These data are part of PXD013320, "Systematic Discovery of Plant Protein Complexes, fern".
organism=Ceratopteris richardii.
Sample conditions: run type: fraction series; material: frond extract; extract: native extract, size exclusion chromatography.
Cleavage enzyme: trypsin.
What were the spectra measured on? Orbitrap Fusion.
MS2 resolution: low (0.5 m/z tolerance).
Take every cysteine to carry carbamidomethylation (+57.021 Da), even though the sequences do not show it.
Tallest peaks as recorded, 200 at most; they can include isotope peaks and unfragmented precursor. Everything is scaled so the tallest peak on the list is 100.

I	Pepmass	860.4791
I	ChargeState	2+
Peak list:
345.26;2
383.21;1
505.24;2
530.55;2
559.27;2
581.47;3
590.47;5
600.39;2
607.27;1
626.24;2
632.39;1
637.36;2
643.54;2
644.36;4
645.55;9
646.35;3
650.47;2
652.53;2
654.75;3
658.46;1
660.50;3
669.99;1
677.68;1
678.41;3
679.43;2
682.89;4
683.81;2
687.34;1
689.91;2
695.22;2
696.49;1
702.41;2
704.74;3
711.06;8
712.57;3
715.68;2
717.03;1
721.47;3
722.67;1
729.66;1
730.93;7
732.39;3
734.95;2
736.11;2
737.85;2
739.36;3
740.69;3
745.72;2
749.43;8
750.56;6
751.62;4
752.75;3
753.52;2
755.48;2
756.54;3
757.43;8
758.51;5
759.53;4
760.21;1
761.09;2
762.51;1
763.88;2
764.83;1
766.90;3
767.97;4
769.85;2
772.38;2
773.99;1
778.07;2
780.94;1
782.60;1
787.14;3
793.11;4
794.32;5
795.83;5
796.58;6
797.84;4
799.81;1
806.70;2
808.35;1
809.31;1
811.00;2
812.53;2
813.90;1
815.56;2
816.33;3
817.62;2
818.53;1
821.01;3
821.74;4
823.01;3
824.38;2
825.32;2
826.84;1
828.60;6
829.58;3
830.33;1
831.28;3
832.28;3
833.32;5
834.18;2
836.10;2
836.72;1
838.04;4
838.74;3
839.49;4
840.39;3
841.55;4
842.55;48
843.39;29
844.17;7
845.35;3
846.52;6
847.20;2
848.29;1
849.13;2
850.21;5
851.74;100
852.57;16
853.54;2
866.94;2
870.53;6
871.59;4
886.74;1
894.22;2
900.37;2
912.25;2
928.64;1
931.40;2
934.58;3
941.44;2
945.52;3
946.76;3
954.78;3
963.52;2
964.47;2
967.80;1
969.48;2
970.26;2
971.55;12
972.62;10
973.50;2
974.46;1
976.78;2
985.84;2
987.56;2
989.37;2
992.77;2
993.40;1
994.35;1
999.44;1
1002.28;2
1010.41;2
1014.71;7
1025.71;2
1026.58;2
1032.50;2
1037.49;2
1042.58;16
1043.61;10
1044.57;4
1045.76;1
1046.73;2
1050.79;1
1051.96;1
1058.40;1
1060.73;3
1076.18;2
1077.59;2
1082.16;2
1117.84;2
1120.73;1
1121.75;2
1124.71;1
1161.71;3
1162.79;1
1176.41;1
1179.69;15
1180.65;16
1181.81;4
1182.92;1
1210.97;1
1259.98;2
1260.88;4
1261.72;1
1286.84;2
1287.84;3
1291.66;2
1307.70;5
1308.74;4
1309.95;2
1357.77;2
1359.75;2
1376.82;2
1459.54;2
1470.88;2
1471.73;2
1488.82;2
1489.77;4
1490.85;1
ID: EGIIQHATINNLAIGR - very strong
Theoretical neutral mass: 1718.9428 Da | Bond coverage: 10 of 15 | From protein: thioredoxin-dependent peroxiredoxin (KP509_26G053500, A0A8T2RKZ8) | Protein positions: 210-225 | Protein's organism: Ceratopteris richardii
Peak labels: 851.74 = prec-H2O++, 1042.58 = y10, 1179.69 = y11, 971.55 = y9, 1043.61 = y10 isotope, 645.55 = y12-H2O++, 711.06 = y13++, 749.43 = b7, 757.43 = y7, 870.53 = y8, 1307.70 = y12, 871.59 = y8 isotope, 1308.74 = y12 isotope, 678.41 = b6, 721.47 = a7, 1161.71 = y11-H2O, 945.52 = b9-H2O, 732.39 = b7-NH3, 963.52 = b9, 1488.82 = b14, 345.26 = y3, 1077.59 = b10, 1162.79 = y11-H2O isotope